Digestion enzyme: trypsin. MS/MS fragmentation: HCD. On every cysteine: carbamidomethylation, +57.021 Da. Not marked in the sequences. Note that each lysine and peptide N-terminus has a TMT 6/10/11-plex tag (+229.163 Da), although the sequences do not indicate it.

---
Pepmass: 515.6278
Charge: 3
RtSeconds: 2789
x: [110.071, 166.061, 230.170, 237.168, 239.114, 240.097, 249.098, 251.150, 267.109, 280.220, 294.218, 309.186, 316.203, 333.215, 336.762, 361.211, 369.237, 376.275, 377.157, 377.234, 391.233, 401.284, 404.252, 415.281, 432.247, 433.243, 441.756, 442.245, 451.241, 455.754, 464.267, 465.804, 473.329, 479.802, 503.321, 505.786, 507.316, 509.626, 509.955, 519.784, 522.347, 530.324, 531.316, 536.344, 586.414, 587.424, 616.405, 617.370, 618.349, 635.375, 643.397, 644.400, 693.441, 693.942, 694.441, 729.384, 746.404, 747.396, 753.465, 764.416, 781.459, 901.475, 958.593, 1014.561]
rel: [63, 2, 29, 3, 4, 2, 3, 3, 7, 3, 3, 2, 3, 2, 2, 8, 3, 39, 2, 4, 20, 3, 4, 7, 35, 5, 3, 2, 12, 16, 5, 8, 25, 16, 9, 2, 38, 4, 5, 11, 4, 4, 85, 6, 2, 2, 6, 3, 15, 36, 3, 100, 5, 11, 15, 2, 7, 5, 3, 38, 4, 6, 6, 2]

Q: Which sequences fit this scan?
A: MAVLHEQMK
Probability: 99%
Close rivals: none close

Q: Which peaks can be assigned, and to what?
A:
b4: 644.400
b3: 531.316
Imm-H: 110.071
y1: 376.275
y2: 507.316
y4: 764.416
y3: 635.375
b2: 432.247
whole tag: 230.170
b5 2+: 391.233
b6 2+: 455.754
y3-NH3: 618.349
y5 2+: 451.241
b7 2+: 519.784
a3: 503.321
b1: 361.211
int. HE: 267.109
y4-H2O: 746.404
y5: 901.475
a4: 616.405
y4-NH3: 747.396
parent-NH3 3+: 509.955
b5: 781.459
parent-H2O 3+: 509.626
a2: 404.252
int. HE-CO: 239.114
int. LH: 251.150
int. HE-H2O: 249.098
a5: 753.465
y6: 1014.561
a1: 333.215

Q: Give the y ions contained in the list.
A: y1, y2, y3, y4, y5 and y6.

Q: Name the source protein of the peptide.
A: Nuclear autoantigenic sperm protein (Nasp, Q99MD9, Mus musculus), residues 604 to 612.

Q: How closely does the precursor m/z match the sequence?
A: Taking 515.6280 as the calculated m/z, the error equals -0.3 ppm.